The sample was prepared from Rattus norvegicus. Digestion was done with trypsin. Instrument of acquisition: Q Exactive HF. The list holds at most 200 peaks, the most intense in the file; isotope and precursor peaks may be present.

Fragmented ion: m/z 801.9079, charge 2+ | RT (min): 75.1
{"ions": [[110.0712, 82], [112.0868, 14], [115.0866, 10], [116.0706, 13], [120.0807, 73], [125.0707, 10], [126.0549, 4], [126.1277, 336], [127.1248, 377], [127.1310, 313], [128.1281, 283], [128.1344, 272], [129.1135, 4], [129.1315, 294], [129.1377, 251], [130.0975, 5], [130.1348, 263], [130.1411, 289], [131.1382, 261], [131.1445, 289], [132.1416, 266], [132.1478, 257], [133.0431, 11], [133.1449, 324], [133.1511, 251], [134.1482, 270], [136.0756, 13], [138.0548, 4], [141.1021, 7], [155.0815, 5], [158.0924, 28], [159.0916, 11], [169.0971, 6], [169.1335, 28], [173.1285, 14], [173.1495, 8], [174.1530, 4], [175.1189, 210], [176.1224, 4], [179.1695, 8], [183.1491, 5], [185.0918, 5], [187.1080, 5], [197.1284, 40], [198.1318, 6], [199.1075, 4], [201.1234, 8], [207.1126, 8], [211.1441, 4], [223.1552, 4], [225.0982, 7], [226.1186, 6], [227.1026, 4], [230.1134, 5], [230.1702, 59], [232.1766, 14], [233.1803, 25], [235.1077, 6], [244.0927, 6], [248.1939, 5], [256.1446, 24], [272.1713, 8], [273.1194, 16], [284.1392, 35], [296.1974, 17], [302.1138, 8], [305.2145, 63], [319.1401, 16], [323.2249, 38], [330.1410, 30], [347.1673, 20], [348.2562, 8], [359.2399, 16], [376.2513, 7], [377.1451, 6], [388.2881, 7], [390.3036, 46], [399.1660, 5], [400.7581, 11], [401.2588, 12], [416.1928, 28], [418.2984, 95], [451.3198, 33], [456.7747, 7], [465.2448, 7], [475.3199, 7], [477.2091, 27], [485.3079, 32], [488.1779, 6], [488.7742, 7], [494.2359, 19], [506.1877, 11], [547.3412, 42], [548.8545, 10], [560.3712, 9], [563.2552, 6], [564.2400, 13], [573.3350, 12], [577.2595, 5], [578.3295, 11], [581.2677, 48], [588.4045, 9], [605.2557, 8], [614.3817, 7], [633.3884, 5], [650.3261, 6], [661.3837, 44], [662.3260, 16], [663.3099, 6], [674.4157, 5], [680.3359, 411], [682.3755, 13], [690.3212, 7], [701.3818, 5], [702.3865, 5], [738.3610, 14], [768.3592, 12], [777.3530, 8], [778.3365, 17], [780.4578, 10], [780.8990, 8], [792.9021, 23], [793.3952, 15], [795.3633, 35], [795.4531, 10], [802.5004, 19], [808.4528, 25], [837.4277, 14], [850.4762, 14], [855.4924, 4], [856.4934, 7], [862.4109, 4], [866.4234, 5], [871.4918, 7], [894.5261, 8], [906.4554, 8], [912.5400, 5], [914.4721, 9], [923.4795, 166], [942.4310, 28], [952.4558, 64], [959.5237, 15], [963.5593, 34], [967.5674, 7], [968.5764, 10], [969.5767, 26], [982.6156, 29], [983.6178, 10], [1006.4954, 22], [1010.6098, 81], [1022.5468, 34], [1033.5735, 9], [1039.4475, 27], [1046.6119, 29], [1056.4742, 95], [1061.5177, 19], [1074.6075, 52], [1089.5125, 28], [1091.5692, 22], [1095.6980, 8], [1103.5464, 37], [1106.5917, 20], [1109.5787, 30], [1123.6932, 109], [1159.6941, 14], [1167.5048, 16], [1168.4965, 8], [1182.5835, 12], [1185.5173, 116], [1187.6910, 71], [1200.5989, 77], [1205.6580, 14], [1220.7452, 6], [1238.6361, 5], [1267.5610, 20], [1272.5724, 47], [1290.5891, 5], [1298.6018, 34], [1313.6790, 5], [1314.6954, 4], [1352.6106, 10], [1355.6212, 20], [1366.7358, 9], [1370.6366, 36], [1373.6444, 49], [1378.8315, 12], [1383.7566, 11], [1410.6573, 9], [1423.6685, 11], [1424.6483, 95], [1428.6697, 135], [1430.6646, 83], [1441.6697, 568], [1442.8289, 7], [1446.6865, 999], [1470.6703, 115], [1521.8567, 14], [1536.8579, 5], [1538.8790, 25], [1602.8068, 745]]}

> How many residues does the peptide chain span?
It has 11 residues.

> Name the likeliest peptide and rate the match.
(tmtpro)-IENFDVSFGDR (99%)

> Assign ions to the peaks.
y1 +R: 175.1189
y3 +GD: 347.1673
y4 +F: 494.2359
y5 +S: 581.2677
y6 +V: 680.3359
y7 +D: 795.3633
y8 +F: 942.4310
y9 +N: 1056.4742
y10 +E: 1185.5173
b1 +(tmtpro)-I: 418.2984
b2 +E: 547.3412
b3 +N: 661.3837
b4 +F: 808.4528
b5 +D: 923.4795
b6 +V: 1022.5468
b7 +S: 1109.5787
b9 +FG: 1313.6790
y1-NH3: 158.0924
y2-NH3: 273.1194
y3-NH3: 330.1410
y4-NH3: 477.2091
y5-H2O: 563.2552
y5-NH3: 564.2400
y6-H2O: 662.3260
y6-NH3: 663.3099
y7-H2O: 777.3530
y7-NH3: 778.3365
y9-NH3: 1039.4475
y10-H2O: 1167.5048
b5-NH3: 906.4554
b7-H2O: 1091.5692
b8-H2O: 1238.6361
a1: 390.3036
a3: 633.3884
a4: 780.4578
precursor-H2O++: 792.9021
precursor: 1602.8068
internal NFD: 377.1451
internal ENFD: 506.1877
imm(R-NH3): 112.0868
imm(F): 120.0807
imm(R): 129.1135
intact tag: 305.2145
reporter ion: 126.1277
reporter ion: 127.1248
reporter ion: 127.1310
reporter ion: 128.1281
reporter ion: 128.1344
reporter ion: 129.1315
reporter ion: 129.1377
reporter ion: 130.1348
reporter ion: 130.1411
reporter ion: 131.1382
reporter ion: 131.1445
reporter ion: 132.1416
reporter ion: 132.1478
reporter ion: 133.1449
reporter ion: 133.1511
reporter ion: 134.1482
y1 isotope: 176.1224

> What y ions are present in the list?
y1, y3, y4, y5, y6, y7, y8, y9 and y10.